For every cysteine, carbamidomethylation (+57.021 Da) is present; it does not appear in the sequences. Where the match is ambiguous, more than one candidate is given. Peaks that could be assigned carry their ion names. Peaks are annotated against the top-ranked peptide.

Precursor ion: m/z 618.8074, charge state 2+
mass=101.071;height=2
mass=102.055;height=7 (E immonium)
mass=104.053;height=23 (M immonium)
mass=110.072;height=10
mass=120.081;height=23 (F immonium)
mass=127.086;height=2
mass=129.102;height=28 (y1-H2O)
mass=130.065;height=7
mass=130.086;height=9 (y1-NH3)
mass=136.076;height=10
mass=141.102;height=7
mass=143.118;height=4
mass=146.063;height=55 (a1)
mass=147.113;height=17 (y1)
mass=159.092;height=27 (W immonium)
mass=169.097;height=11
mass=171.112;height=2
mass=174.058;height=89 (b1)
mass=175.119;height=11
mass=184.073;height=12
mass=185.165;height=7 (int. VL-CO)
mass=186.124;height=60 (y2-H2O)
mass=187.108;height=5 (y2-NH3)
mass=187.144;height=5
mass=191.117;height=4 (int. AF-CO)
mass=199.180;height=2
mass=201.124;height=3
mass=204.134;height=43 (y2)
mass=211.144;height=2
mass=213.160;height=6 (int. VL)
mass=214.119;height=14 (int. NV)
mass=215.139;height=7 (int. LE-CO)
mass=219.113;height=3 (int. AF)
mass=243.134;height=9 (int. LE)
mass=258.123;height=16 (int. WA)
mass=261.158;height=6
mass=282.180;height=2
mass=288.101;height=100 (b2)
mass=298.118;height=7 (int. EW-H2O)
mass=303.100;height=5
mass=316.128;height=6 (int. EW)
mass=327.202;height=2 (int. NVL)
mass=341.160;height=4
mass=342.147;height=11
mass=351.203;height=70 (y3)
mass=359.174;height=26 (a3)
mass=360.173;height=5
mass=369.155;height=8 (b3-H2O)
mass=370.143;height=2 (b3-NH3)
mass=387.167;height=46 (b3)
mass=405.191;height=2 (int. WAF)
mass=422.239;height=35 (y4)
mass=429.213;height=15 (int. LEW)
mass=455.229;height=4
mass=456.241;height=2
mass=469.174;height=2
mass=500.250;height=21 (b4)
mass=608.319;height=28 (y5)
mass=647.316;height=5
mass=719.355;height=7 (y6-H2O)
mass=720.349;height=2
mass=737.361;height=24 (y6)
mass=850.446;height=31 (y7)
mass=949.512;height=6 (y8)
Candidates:
1) (ac)-MNVLEWAFGK (99%)
Modifications: acetylation on the N-terminus
Monoisotopic mass: 1235.6009 Da
Precursor mass error: -0.5 ppm
Matched intensity: 87%
Cleavages seen: 9 of 9
Protein: SNF7 family protein (NCU00435, Q7RXS4)
Residues: 1-10

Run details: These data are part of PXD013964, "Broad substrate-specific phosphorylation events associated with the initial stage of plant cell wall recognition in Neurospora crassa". The sample originates from Neurospora crassa. Experimental condition: strain: FGSC 2489; genotype: wild type; medium: Vogel's salts, pre-grown on 2% sucrose; treatment: glucomannodextrins; dose: 2 mM; time: 2 minute. Protein digestion was performed with trypsin. Tandem mass spectra were obtained on Q Exactive.